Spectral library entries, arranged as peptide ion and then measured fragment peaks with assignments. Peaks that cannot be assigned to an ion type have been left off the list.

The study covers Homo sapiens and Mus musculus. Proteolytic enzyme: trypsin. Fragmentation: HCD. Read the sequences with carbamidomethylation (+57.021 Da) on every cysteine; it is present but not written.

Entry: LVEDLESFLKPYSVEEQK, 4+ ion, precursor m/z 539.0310
120.081	944	immonium F
129.102	999	y(1)-18
130.086	290	y(1)-17
136.075	349	immonium Y
147.113	477	y(1)
185.165	366	a(2)
213.160	219	b(2)
258.146	139	y(2)-17
457.229	141	b(4)
533.258	215	y(4)
554.290	139	y(9)^2
727.879	118	y(12)^2
792.407	167	y(13)^2
979.478	552	y(8)
1020.516	169	y(17)^2
Confidence: 0.99

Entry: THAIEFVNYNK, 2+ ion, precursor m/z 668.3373
110.071	999	immonium H
129.102	830	y(1)-18
130.086	356	y(1)-17
136.076	438	immonium Y
147.112	568	y(1)
239.114	404	b(2)
310.150	226	b(3)
424.214	139	y(3)
552.282	128	b(5)
617.811	185	y(10)^2
1026.516	203	y(8)
1097.563	426	y(9)
1189.587	131	b(10)
Confidence: 0.99

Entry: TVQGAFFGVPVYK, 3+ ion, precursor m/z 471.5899
120.081	999	immonium F
129.102	316	y(1)-18
130.086	119	y(1)-17
136.075	388	immonium Y
147.112	205	y(1)
173.128	167	a(2)
183.113	38	b(2)-18
201.123	116	b(2)
253.652	143	y(4)^2
257.126	51	int. QGA
292.166	50	y(2)-18
310.175	227	y(2)
311.173	53	b(3)-18
439.232	41	b(5)-18
506.297	409	y(4)
604.315	52	b(6)
662.388	162	y(6)
Confidence: 0.99